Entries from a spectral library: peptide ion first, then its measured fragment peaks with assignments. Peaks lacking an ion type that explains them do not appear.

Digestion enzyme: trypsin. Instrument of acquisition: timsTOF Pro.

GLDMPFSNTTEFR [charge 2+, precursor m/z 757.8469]
286.137(0.55) = b3
332.159(0.07) = int PFS
451.233(0.09) = y3
541.245(0.07) = y9-NH3^2
549.760(0.85) = y9^2
615.273(0.50) = y10^2
653.315(0.07) = y5
730.327(0.08) = b7-H2O
750.331(0.07) = y6-NH3
767.369(0.13) = y6
854.393(0.47) = y7
1001.468(0.30) = y8
1098.509(1.00) = y9
Match confidence: confident, 99%

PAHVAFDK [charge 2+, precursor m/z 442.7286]
290.156(0.11) = y5^2
306.155(0.36) = b3
308.166(0.35) = int AHV
379.206(0.21) = int AHVA
387.215(0.14) = b4-H2O
391.195(0.15) = y3-H2O
394.205(0.30) = y7^2
405.218(0.15) = b4
409.203(0.59) = y3
433.204(0.15) = int VAFD
455.237(0.11) = int HVAF
462.227(0.09) = y4-H2O
480.240(1.00) = y4
579.310(0.87) = y5
716.367(0.32) = y6
738.345(0.09) = b7
787.407(0.33) = y7
Match confidence: confident, 99%